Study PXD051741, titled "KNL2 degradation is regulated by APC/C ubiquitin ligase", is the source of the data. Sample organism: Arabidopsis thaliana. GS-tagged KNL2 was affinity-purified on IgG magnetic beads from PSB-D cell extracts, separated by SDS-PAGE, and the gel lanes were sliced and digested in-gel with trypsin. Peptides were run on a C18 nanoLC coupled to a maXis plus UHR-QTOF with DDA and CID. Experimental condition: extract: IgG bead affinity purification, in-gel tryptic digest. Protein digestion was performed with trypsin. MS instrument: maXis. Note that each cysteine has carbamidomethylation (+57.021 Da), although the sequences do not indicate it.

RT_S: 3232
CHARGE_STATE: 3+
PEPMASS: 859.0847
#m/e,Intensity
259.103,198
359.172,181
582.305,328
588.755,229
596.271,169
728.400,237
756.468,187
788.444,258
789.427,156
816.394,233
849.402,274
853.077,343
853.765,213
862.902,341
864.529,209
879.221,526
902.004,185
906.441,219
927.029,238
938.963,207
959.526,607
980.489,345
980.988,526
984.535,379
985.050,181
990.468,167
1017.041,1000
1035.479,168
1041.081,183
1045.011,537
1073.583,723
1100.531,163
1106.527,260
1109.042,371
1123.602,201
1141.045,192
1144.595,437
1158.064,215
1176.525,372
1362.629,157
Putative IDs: {"QMVQEGALTALASVADSSQEHFQK": 0.90}
Modified residues: none
Explained intensity: 28%
Bond coverage: 7 of 23
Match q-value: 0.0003
Order not shown by the fragments: Q1-V3, G6-A12, S13-V14, A15-D16, Q19-K24
Ion assignments:
- 359.172: b3
- 816.394: y6
- 853.077: parent-H2O³⁺
- 980.489: y19²⁺
- 980.988: y19²⁺ 13C
- 990.468: y8
- 1045.011: y20²⁺
- 1100.531: y21-NH3²⁺
- 1109.042: y21²⁺
- 1176.525: y10
- 1362.629: y12